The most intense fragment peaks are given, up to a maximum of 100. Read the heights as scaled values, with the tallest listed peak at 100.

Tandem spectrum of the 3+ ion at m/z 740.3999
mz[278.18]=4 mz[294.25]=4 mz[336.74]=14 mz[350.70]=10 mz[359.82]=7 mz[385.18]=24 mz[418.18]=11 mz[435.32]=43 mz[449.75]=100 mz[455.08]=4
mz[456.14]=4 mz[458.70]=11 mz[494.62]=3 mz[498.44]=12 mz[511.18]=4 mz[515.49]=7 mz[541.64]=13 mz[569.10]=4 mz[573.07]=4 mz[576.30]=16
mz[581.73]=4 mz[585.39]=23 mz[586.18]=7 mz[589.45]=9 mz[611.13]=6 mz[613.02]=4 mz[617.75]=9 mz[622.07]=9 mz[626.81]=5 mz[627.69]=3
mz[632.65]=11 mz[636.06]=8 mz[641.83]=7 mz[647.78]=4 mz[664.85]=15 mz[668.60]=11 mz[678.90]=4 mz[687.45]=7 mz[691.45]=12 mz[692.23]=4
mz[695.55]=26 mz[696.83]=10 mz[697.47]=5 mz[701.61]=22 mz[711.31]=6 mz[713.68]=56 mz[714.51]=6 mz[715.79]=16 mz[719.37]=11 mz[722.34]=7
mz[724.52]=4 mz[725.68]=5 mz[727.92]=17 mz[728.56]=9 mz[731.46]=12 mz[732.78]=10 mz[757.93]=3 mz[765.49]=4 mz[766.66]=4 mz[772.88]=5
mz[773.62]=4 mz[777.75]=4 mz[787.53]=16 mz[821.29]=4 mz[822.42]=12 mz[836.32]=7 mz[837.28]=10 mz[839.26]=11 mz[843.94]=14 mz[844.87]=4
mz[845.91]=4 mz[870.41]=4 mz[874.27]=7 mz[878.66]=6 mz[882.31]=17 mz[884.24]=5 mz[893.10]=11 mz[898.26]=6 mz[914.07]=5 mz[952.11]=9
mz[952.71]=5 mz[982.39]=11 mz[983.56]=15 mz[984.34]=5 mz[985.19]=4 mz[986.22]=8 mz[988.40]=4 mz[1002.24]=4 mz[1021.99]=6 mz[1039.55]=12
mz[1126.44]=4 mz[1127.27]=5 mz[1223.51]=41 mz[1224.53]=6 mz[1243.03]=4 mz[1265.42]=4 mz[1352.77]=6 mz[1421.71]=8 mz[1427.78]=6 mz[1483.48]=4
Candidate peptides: {"[TMT6plex]-K[TMT6plex]LS[Phospho]EPSSLQYLPYR": 0.99}
Mods: a TMT 6/10/11-plex tag on the N-terminus, a TMT 6/10/11-plex tag on K1 and phosphorylation on S3 | Chemical formula: C93[13C]8H162N21[15N]2O30P | Intensity explained: 37% | Bond coverage: 8 of 13 | Source protein: 3-hydroxy-3-methylglutaryl-coenzyme A reductase (HMGCR, P04035) | Residues: 502-515 | Order not shown by the fragments: K1-L2, Q9-L11, P12-R14
Peak identities: 350.70 is b2(2+) | 385.18 is b3-98(2+) | 418.18 is y3-17 | 435.32 is y3 | 449.75 is b4-98(2+) | 498.44 is b5-98(2+) | 585.39 is b7-98(2+) | 641.83 is b8-98(2+) | 787.53 is b10-98(2+) | 822.42 is y6-17 | 839.26 is y6 | 843.94 is b11-98(2+) | 893.10 is b11(2+) | 952.71 is y7 | 1039.55 is y8 | 1126.44 is y9 | 1223.51 is y10 | 1224.53 is y10 M+1 | 1352.77 is y11 | 1421.71 is y12-98

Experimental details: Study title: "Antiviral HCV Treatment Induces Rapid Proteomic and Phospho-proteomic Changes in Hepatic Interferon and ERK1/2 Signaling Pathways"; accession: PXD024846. Organism of origin: Homo sapiens. Recorded for this sample: material: liver biopsy; clinical group: chronic hepatitis C virus infection; treatment: before and after direct-acting antiviral therapy mixed in TMT plex. Analysis was carried out on Orbitrap Fusion. Fragment masses are of low resolution, good to about 0.5 m/z.